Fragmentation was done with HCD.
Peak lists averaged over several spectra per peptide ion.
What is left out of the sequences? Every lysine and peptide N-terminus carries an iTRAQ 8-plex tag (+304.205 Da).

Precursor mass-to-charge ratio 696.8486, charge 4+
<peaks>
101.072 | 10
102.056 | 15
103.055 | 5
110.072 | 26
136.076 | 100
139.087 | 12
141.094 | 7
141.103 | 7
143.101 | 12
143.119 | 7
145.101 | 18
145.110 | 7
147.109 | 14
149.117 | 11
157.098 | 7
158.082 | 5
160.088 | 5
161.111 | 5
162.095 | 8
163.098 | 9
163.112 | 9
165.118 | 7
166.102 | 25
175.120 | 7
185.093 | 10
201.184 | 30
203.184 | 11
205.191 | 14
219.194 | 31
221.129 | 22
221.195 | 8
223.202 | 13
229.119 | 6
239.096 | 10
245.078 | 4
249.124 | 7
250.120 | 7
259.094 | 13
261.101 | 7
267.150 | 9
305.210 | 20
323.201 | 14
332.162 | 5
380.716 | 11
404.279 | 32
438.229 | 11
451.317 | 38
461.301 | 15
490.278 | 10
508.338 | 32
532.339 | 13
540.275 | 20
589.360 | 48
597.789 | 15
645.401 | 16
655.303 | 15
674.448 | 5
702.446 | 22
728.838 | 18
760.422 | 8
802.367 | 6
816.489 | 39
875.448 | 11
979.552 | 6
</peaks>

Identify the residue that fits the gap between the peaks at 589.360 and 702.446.
Gap: 113.086 | Match: leucine or isoleucine (L/I) | Residue mass: 113.084

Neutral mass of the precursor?
2783.365 Da, from (m/z − 1.00728) × 4.

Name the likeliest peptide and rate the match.
VGAGINYTTFFDN(deam)GFN(deam)DHGK (0.99)

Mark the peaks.
m/z 451.317: y1 +K
m/z 508.338: y2 +G
m/z 645.401: y3 +H
m/z 323.201: y3²⁺
m/z 760.422: y4 +D
m/z 380.716: y4²⁺
m/z 875.448: y5 +N(deam)
m/z 438.229: y5²⁺
m/z 540.275: y7²⁺ +GF
m/z 597.789: y8²⁺ +N(deam)
m/z 655.303: y9²⁺ +D
m/z 728.838: y10²⁺ +F
m/z 802.367: y11²⁺ +F
m/z 404.279: b1 +V
m/z 461.301: b2 +G
m/z 532.339: b3 +A
m/z 589.360: b4 +G
m/z 702.446: b5 +I
m/z 816.489: b6 +N
m/z 979.552: b7 +Y
m/z 674.448: a5
m/z 221.129: int(TF-CO)
m/z 249.124: int(TF)
m/z 110.072: Imm-H
m/z 136.076: Imm-Y
m/z 305.210: intact tag

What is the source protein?
Outer membrane protein W (ompW, P0A915), residues 121 to 140.

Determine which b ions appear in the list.
b1, b2, b3, b4, b5, b6 and b7.

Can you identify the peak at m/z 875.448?
For m/z 875.448, the assignment is y5: the last 5 residues (NDHGK), charge 1+.